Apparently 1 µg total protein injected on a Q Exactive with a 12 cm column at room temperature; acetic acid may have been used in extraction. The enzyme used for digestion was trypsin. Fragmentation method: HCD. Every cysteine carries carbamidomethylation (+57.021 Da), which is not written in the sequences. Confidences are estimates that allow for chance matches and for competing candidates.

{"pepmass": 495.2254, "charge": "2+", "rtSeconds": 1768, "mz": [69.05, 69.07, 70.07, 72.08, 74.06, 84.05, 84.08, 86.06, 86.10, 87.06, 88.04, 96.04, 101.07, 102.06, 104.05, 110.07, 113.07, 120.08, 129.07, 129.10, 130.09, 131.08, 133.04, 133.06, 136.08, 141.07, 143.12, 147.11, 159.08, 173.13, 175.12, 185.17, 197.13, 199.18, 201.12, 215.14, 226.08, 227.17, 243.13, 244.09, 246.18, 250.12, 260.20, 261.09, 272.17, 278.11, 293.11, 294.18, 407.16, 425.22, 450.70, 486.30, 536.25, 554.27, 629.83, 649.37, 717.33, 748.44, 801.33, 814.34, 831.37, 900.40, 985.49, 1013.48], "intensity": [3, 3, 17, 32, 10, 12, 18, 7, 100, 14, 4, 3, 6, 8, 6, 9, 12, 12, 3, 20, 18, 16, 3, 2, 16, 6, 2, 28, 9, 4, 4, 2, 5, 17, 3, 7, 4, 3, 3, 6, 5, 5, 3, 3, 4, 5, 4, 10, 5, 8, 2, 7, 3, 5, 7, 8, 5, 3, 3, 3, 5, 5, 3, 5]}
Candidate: GTNYEMFK
Match probability: 99%
Monoisotopic mass: 988.4324 Da; Bond coverage: 6 of 7; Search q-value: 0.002; Observed mass: 988.436 Da; Residues whose order the peaks leave open: G1-T2
Annotation: 147.11 -> y1, 129.10 -> y1-18, 84.08 -> imm. K-17, 130.09 -> y1-17, 136.08 -> imm. Y, 131.08 -> a2, 87.06 -> imm. N, 120.08 -> imm. F, 84.05 -> imm. E-18, 74.06 -> imm. T, 294.18 -> y2, 159.08 -> b2, 102.06 -> imm. E, 425.22 -> y3, 141.07 -> b2-18, 104.05 -> imm. M, 407.16 -> NYE internal, 717.33 -> y5, 554.27 -> y4, 831.37 -> y6, 814.34 -> y6-17, 536.25 -> y4-18